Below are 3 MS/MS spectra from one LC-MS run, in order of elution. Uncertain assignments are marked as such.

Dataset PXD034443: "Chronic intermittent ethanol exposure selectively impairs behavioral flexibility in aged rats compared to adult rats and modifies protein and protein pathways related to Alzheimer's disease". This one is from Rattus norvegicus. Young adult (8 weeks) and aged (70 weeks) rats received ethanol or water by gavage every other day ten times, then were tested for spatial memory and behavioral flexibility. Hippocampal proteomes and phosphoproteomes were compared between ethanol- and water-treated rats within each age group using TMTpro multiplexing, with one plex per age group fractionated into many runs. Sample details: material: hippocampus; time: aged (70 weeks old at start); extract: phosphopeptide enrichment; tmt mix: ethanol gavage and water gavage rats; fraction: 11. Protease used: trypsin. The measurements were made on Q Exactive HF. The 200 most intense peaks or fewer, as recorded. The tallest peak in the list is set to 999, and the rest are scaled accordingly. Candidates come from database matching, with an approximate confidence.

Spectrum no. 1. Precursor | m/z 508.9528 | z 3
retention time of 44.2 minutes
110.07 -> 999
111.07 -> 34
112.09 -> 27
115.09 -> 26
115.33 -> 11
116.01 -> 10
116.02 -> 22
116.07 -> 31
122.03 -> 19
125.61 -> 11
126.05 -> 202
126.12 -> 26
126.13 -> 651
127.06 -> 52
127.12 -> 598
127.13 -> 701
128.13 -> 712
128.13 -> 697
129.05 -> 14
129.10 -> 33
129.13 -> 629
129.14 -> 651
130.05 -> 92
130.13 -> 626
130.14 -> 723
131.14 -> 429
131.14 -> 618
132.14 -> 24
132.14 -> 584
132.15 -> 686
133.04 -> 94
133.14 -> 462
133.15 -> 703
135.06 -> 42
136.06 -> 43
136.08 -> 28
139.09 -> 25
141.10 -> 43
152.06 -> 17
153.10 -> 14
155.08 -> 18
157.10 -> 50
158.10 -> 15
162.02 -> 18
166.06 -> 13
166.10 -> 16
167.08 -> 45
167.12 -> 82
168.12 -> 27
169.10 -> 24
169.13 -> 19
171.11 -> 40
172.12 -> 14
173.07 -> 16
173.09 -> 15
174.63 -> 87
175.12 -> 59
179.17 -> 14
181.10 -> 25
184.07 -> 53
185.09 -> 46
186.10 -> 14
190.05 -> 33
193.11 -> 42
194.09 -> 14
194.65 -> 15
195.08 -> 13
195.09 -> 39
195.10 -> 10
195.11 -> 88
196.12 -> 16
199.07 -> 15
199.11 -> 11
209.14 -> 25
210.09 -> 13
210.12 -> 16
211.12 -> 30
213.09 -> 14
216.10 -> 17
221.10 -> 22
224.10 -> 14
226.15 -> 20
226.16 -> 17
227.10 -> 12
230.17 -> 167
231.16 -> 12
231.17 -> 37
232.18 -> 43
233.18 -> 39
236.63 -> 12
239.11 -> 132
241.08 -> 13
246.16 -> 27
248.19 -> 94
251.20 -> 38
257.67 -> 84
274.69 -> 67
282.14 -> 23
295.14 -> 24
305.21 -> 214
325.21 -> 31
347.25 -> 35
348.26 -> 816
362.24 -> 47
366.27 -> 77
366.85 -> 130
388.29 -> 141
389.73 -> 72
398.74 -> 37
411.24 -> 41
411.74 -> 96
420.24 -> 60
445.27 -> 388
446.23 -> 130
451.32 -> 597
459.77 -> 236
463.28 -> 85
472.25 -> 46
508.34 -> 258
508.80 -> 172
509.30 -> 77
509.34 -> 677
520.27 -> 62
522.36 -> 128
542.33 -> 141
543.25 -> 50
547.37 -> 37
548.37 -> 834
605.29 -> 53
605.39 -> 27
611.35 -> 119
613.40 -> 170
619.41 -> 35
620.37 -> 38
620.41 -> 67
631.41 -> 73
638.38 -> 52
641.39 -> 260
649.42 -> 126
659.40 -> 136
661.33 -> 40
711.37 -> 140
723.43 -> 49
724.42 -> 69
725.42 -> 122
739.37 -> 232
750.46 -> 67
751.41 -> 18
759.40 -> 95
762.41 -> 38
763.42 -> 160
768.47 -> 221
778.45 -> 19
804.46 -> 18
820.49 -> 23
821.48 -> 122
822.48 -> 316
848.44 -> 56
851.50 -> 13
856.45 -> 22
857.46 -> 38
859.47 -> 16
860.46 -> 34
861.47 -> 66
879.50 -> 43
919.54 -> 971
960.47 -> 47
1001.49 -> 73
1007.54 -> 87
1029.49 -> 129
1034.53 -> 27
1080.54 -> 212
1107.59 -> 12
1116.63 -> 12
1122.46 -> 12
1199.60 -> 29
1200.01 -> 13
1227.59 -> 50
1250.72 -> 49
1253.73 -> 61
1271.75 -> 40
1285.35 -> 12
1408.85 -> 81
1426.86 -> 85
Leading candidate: (+304.21)-GT(+79.97)PVHTPK(+304.21), probability 99%
Assigned peaks: 110.07 (immonium H); 111.07 (immonium H isotope); 126.12 (reporter); 126.13 (reporter); 127.12 (reporter); 127.13 (reporter); 128.13 (reporter); 128.13 (reporter); 129.13 (reporter); 129.14 (reporter); 130.13 (reporter); 130.14 (reporter); 131.14 (reporter); 131.14 (reporter); 132.14 (reporter); 132.14 (reporter); 132.15 (reporter); 133.14 (reporter); 133.15 (reporter); 226.16 (y1²⁺); 274.69 (y2²⁺); 305.21 (whole tag); 325.21 (y3²⁺); 362.24 (b1); 389.73 (b5-H3PO4²⁺); 445.27 (b2-H3PO4); 451.32 (y1); 542.33 (b3-H3PO4); 543.25 (b2); 548.37 (y2); 631.41 (y3-H2O); 641.39 (b4-H3PO4); 649.42 (y3); 711.37 (a4); 739.37 (b4); 768.47 (y4-H2O); 778.45 (b5-H3PO4); 879.50 (b6-H3PO4)

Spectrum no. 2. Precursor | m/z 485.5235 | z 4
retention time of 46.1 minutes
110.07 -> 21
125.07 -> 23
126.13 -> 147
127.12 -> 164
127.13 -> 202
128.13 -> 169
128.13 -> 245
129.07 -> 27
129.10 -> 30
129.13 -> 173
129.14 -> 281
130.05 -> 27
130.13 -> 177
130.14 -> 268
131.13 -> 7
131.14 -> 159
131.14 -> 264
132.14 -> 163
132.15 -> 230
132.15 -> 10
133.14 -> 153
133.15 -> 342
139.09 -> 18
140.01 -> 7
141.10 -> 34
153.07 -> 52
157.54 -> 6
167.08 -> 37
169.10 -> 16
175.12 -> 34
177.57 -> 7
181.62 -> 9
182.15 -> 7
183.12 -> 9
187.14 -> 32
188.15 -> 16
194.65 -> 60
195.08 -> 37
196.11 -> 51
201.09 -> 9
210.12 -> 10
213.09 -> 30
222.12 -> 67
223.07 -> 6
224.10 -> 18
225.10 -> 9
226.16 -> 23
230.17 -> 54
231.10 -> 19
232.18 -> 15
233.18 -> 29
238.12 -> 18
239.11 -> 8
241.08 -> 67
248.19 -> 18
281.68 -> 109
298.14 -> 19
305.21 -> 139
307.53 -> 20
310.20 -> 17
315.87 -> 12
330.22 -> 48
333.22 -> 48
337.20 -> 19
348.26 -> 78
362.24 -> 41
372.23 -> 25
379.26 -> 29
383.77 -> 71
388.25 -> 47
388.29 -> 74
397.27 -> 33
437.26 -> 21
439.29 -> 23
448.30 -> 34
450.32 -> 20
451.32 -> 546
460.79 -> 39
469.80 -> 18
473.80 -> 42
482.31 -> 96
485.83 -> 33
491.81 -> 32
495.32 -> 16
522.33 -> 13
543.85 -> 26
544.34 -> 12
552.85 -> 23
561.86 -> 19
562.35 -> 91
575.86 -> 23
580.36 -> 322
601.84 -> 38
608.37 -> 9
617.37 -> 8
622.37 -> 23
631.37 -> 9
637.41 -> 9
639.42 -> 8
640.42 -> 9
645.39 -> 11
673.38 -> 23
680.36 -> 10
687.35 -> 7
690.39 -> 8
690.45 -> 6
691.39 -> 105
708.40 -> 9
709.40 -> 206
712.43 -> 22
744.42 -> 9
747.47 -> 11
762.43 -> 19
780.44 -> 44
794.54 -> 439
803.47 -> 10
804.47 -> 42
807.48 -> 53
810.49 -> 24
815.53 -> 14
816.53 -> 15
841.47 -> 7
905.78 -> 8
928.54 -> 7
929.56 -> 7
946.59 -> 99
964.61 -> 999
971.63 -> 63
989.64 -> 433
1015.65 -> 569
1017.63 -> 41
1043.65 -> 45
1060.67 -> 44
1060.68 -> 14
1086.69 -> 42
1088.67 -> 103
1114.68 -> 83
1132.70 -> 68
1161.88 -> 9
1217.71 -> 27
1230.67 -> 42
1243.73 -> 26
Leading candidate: (+304.21)-GK(+304.21)TS(+79.97)PAEEK(+304.21), probability 90% / (+304.21)-GK(+304.21)T(+79.97)SPAEEK(+304.21), probability 5%
The fragments leave the site open.
Assigned peaks for the first candidate: 126.13 (reporter); 127.12 (reporter); 127.13 (reporter); 128.13 (reporter); 128.13 (reporter); 129.13 (reporter); 129.14 (reporter); 130.13 (reporter); 130.14 (reporter); 131.13 (reporter); 131.14 (reporter); 131.14 (reporter); 132.14 (reporter); 132.15 (reporter); 132.15 (reporter); 133.14 (reporter); 133.15 (reporter); 141.10 (int(PA-CO)); 169.10 (int(PA)); 201.09 (int(AE)); 226.16 (y1²⁺); 281.68 (y2-H2O²⁺); 298.14 (int(PAE)); 305.21 (whole tag); 362.24 (b1); 439.29 (b3-H2O²⁺); 448.30 (b3²⁺); 451.32 (y1); 562.35 (y2-H2O); 580.36 (y2); 631.37 (b7-H3PO4²⁺); 680.36 (b7²⁺); 691.39 (y3-H2O); 709.40 (y3); 762.43 (y4-H2O); 780.44 (y4); 794.54 (b2); 964.61 (b4-H3PO4); 1132.70 (b6-H3PO4); 1230.67 (b6)

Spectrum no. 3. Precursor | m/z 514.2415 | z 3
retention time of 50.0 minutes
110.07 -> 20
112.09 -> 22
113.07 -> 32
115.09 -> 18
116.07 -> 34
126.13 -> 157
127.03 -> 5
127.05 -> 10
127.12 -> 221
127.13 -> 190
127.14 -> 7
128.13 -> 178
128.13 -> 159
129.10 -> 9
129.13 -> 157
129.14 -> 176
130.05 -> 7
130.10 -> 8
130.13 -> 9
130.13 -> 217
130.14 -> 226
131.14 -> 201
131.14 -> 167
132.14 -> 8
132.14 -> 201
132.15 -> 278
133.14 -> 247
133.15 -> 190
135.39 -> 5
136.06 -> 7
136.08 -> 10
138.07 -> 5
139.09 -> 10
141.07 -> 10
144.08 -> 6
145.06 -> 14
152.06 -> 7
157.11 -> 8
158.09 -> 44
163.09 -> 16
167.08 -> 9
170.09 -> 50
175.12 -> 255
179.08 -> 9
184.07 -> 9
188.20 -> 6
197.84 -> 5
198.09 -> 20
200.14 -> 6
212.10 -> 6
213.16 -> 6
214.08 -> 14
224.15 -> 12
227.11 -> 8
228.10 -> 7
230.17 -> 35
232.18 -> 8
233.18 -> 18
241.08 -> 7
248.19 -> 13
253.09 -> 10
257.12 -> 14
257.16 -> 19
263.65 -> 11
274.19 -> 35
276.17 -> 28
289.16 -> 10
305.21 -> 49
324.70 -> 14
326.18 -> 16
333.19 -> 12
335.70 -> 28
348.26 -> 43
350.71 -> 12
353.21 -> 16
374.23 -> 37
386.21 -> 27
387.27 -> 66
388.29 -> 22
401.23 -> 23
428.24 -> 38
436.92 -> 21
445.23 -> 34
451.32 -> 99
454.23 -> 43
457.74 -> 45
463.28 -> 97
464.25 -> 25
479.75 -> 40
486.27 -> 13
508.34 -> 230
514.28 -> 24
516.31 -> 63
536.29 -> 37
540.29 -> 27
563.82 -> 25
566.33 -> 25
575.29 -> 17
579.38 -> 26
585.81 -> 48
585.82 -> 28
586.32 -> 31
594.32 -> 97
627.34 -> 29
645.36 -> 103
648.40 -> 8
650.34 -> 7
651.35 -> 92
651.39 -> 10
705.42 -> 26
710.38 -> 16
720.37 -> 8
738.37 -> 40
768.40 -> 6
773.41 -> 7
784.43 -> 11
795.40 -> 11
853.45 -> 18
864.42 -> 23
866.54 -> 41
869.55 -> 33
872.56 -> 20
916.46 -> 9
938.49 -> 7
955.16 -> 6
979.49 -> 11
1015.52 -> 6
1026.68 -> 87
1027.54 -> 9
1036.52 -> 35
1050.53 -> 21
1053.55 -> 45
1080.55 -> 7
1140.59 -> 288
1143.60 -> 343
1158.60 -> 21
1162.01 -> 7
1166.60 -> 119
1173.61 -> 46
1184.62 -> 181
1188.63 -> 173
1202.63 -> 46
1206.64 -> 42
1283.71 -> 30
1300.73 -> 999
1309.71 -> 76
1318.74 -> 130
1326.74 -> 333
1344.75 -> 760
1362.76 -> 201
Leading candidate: (+304.21)-S(+79.97)TS(+79.97)REELVR, probability 65% / (+304.21)-S(+79.97)T(+79.97)SREELVR, probability 20%
The fragments leave the site open.
Assigned peaks for the first candidate: 112.09 (immonium R-NH3); 126.13 (reporter); 127.12 (reporter); 127.13 (reporter); 127.14 (reporter); 128.13 (reporter); 128.13 (reporter); 129.13 (reporter); 129.14 (reporter); 130.13 (reporter); 130.13 (reporter); 130.14 (reporter); 131.14 (reporter); 131.14 (reporter); 132.14 (reporter); 132.14 (reporter); 132.15 (reporter); 133.14 (reporter); 133.15 (reporter); 157.11 (y1-H2O); 158.09 (y1-NH3); 175.12 (y1); 257.16 (y2-NH3); 274.19 (y2); 305.21 (whole tag); 387.27 (y3); 401.23 (y6²⁺); 486.27 (y8-H3PO4²⁺); 516.31 (y4); 627.34 (y5-H2O); 645.36 (y5); 784.43 (y6-NH3)